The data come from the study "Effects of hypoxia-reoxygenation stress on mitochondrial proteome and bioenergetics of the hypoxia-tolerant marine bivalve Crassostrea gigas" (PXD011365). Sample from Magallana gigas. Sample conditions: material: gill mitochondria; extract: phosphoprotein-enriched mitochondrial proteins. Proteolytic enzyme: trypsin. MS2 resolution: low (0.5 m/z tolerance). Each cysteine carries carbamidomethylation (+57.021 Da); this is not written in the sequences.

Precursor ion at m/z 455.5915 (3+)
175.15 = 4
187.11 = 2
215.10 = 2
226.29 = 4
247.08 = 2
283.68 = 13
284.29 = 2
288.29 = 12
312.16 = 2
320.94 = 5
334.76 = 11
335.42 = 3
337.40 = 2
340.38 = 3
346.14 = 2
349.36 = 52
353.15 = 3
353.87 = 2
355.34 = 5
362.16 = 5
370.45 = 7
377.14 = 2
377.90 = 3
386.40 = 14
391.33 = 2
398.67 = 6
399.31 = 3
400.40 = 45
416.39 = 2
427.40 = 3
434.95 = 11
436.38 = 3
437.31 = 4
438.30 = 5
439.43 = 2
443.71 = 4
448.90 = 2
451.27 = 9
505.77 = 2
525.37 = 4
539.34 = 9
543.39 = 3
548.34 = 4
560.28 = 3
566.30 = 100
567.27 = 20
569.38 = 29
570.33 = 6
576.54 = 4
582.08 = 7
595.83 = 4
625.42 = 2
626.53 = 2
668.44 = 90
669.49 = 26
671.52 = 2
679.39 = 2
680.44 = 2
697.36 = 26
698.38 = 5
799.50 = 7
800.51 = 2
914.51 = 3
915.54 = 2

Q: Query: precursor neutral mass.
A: From (m/z − 1.00728) × 3 we get 1363.753 Da.

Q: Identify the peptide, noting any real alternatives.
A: KLIVDVMDYIR
Match probability: 0.99

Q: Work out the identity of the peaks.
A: 175.15 -> y1 | 288.29 -> y2 | 451.27 -> y3 | 566.30 -> y4 | 283.68 -> y4++ | 697.36 -> y5 | 349.36 -> y5++ | 398.67 -> y6++ | 355.34 -> b3 | 569.38 -> b5 | 668.44 -> b6 | 334.76 -> b6++ | 799.50 -> b7 | 400.40 -> b7++ | 914.51 -> b8 | 539.34 -> b9++ | 595.83 -> b10++ | 548.34 -> y4-H2O | 436.38 -> b4-H2O | 437.31 -> b4-NH3 | 567.27 -> y4 13C | 570.33 -> b5 13C | 669.49 -> b6 13C | 698.38 -> y5 13C | 800.51 -> b7 13C | 915.54 -> b8 13C